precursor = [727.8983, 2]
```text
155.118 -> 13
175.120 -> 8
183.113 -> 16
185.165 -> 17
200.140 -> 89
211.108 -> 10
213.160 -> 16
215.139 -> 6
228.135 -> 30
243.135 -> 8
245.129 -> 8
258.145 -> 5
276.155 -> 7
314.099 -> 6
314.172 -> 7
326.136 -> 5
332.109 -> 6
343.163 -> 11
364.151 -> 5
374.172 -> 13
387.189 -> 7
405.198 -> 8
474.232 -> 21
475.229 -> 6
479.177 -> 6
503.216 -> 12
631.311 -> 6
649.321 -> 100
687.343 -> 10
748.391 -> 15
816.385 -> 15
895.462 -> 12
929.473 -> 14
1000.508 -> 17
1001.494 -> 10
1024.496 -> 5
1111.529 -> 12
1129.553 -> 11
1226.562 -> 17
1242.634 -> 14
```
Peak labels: y1 175.120 | y4 474.232 | y6 687.343 | y7 816.385 | y8 929.473 | y9 1000.508 | y10 1129.553 | y11 1242.634 | b2 213.160 | a2 185.165 | int LEA 314.172
Likeliest peptide: LVLEALENVPSDR
Confidence in the match: 0.99
Runners-up: nothing close
Formula: C63H107N17O22 | Share of listed intensity explained: 25% | Bond coverage: 8 of 12 | Precursor neutral mass: 1453.782 Da
Looks chimeric with: NLDSEFVPFEEK/2 at m/z 727.35, with b2 228.135 | y2 276.155 | b3 343.163 | y3 405.198 | y5 649.321 | y6 748.391 | y7 895.462 | y8 1024.496 | y9 1111.529 | y10 1226.562

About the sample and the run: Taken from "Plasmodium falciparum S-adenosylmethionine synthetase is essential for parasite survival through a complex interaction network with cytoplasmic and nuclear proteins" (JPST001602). Sample conditions: organism: Plasmodium falciparum; strain: NF54; extract: streptavidin pull-down of biotinylated proteins; method: nanoLC-MS/MS Orbitrap Exploris 480 DDA positive mode. Protein digestion was performed with trypsin. The spectra were recorded with HCD fragmentation.